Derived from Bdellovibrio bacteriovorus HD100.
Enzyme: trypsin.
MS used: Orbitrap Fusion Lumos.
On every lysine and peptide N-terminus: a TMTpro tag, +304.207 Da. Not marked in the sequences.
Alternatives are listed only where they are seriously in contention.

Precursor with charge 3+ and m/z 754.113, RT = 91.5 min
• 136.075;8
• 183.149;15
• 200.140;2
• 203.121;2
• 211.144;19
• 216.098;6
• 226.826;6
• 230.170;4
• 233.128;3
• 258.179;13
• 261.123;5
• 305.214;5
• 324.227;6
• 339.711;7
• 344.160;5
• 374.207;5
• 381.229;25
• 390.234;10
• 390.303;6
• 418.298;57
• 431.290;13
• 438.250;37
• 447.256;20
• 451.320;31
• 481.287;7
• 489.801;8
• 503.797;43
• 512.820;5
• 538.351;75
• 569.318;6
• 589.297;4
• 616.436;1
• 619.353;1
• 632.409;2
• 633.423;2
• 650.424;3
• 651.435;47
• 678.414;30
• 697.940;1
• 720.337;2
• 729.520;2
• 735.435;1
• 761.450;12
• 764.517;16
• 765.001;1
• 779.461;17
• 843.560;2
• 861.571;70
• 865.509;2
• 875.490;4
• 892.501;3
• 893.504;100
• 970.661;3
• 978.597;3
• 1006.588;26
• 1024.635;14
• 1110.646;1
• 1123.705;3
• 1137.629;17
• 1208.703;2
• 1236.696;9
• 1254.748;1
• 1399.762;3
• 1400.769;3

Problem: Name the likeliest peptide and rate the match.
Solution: LPYTNIMVYPLLSK
Certainty: near certain

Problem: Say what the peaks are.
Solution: 451.320: y1 +K, 538.351: y2 +S, 651.435: y3 +L, 764.517: y4 +L, 861.571: y5 +P, 431.290: y5^2, 1024.635: y6 +Y, 512.820: y6^2, 1123.705: y7 +V, 1254.748: y8 +M, 418.298: b1 +L, 678.414: b3 +PY, 779.461: b4 +T, 893.504: b5 +N, 1006.588: b6 +I, 1137.629: b7 +M, 1236.696: b8 +V, 1399.762: b9 +Y, 633.423: y3-H2O, 843.560: y5-H2O, 761.450: b4-H2O, 875.490: b5-H2O, 390.303: a1, 650.424: a3, 865.509: a5, 978.597: a6, 1208.703: a8, 183.149: int. PL-CO, 211.144: int. PL, 216.098: int. TN, 233.128: int. PY-CO, 261.123: int. PY, 324.227: int. PLL, 374.207: int. YPL, 589.297: int. PYTNI, 720.337: int. PYTNIM, 136.075: imm(Y), 305.214: tag ion, 1400.769: b9 13C

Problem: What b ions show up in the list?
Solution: b1, b3, b4, b5, b6, b7, b8 and b9.

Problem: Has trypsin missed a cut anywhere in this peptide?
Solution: None present.